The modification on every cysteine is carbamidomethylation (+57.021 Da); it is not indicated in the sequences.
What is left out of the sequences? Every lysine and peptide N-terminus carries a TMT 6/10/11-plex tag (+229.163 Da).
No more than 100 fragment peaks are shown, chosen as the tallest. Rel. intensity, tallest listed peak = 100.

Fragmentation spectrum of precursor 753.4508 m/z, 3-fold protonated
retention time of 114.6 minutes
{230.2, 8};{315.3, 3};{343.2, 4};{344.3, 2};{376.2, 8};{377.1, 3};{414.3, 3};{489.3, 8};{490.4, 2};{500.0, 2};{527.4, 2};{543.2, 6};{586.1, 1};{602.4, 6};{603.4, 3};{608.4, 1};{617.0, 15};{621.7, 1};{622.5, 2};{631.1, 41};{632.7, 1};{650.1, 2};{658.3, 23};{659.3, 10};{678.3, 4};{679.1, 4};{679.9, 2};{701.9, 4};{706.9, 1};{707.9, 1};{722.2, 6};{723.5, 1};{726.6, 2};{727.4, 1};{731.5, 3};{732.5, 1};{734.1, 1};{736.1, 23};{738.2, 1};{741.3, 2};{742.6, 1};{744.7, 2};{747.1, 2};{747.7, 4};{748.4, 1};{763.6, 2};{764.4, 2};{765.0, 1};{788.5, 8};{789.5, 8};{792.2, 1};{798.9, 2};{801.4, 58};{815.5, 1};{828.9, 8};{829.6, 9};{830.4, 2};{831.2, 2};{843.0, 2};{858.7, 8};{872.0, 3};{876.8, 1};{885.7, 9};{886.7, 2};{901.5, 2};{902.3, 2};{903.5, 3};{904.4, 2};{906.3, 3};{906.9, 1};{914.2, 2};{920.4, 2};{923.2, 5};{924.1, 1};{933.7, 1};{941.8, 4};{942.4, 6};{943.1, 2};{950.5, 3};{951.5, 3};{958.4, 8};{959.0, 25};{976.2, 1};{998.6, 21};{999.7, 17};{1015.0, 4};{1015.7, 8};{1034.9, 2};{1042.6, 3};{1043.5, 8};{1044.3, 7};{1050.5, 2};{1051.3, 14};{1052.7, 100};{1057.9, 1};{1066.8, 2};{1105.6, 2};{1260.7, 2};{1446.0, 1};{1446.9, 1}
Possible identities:
* IAEDMNKPLGEILK 0.99
PTMs: only the fixed ones; Formula: C93[13C]12H179N20[15N]3O28S; Theoretical neutral mass: 2257.3324 Da; Error: -0.8 ppm; Explained intensity: 51%; Cleavages seen: 11 of 13; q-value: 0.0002; Species: Paratrimastix pyriformis; Observed mass: 2257.331 Da; Order not shown by the fragments: M5-N6, P8-L9
Annotated peaks: 801.4 = y10^2, 631.1 = b7^2, 959.0 = y13^2, 658.3 = b4, 736.1 = b9^2, 998.6 = y7, 999.7 = y7 isotope, 659.3 = b4 isotope, 885.7 = b12^2, 489.3 = y2, 828.9 = b11^2, 788.5 = y5, 376.2 = y1, 858.7 = y11^2, 602.4 = y3, 543.2 = b3, 923.2 = y12^2, 343.2 = b1, 678.3 = y8^2, 315.3 = a1, 731.5 = y4, 414.3 = b2, 603.4 = y3 isotope, 903.5 = b6, 377.1 = y1 isotope, 764.4 = b10^2, 904.4 = b6 isotope, 490.4 = y2 isotope, 1260.7 = b7, 732.5 = y4 isotope

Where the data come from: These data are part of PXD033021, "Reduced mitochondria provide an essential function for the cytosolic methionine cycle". Source organism: Paratrimastix pyriformis. The sample: material: cells; tmt channels: differential centrifugation subcellular fractions (LOPIT). Enzymatic digestion was performed using trypsin. The fragmentation method was CID, and the measurements were made on Orbitrap Fusion. Low-resolution MS/MS; allow 0.5 m/z on fragment masses.